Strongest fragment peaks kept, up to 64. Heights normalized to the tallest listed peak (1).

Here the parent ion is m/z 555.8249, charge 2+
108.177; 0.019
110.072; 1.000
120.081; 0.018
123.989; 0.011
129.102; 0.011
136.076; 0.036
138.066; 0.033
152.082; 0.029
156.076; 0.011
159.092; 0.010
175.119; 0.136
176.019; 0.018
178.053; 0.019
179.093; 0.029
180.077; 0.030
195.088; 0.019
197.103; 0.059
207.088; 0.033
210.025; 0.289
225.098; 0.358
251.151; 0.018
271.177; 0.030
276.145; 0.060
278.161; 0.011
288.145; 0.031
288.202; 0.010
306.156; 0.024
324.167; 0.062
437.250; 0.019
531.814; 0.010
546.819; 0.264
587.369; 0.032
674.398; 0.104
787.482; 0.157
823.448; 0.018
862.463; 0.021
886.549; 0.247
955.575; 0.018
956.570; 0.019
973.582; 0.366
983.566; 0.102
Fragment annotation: imm. H 110.072 | imm. W 159.092 | y1 175.119 | a2 197.103 | b2-H2O 207.088 | b2 225.098 | y2-NH3 271.177 | y2 288.202 | b3-H2O 306.156 | b3 324.167 | b4 437.250 | p-H2O^2 546.819 | y4 587.369 | y5 674.398 | y6 787.482 | b7 823.448 | y7 886.549 | y8-H2O 955.575 | y8-H2O+i 956.570 | y8 973.582
Suggested sequence: HSVISWLIR
ID confidence: firm, 99%
Molecular formula: C52H83N15O12
Error: +0.6 ppm
Share of listed intensity explained: 78%
Cleavages seen: 7 of 8
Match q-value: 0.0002
Organism: Felis catus
Measured neutral mass: 1109.635 Da
Order taken from the database: W6-L7

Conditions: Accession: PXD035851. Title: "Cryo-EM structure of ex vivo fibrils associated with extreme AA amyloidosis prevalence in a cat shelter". Sample: Felis catus. AA amyloid fibrils were extracted post-mortem from the kidney of a domestic short hair cat that died of renal failure in a shelter with high AA amyloidosis prevalence. The fibril extract was analysed by cryo-EM for structure and by LC-MS/MS to identify the fibril protein (serum amyloid A). There is a single proteomics run and no comparison groups. Sample conditions: strain: domestic short hair; material: kidney; health: AA amyloidosis with renal failure; setting: animal shelter. Enzymatic digestion was performed using trypsin. Spectra from Q Exactive, fragmentation method HCD.